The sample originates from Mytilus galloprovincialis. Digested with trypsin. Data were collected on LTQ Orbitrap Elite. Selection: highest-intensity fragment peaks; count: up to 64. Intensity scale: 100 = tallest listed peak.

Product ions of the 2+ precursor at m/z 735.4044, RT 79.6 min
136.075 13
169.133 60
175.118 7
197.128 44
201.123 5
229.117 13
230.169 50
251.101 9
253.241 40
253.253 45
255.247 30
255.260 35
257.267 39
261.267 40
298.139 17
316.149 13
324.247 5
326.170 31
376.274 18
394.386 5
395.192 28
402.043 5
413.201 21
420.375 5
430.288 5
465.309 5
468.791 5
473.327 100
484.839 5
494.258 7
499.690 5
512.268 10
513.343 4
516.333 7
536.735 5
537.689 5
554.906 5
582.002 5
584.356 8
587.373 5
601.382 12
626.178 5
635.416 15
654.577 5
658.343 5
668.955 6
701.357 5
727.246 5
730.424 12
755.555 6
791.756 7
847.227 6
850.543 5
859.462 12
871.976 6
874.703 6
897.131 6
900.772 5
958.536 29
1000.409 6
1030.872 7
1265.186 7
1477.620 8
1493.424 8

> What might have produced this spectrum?
#1 PVESVVEEQPK[TMT6plex] | 99%

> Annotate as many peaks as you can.
y1	376.274
y2	473.327
y3	601.382
y4	730.424
y5	859.462
y6	958.536
b2	197.128
b3	326.170
b4	413.201
b5	512.268
y3-NH3	584.356
b4-H2O	395.192
b5-H2O	494.258
a2	169.133
int VE-CO	201.123
int VE	229.117
int VES-H2O	298.139
int VES	316.149
whole tag	230.169